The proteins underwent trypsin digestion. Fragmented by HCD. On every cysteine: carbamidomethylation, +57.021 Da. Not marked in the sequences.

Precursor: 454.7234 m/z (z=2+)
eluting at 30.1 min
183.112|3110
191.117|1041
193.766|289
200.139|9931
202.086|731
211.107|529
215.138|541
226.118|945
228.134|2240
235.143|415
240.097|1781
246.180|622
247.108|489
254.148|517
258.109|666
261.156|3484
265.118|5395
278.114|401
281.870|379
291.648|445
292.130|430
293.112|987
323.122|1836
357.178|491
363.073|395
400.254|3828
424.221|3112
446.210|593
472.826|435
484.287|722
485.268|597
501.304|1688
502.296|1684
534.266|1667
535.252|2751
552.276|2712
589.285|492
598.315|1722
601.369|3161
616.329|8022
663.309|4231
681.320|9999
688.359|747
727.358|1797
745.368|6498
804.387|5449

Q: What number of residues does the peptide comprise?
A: It contains 8 residues.

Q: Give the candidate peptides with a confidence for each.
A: YQ[Deamidated]DTPGVK (secure, 99%)

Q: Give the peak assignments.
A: 246.180 [y2], 400.254 [y4], 501.304 [y5], 616.329 [y6], 745.368 [y7], 293.112 [b2], 598.315 [y6-H2O], 727.358 [y7-H2O], 265.118 [a2], 446.210 [precursor-NH3++], 254.148 [int PGV]

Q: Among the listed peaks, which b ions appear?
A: b2.

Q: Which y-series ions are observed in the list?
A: y2, y4, y5, y6 and y7.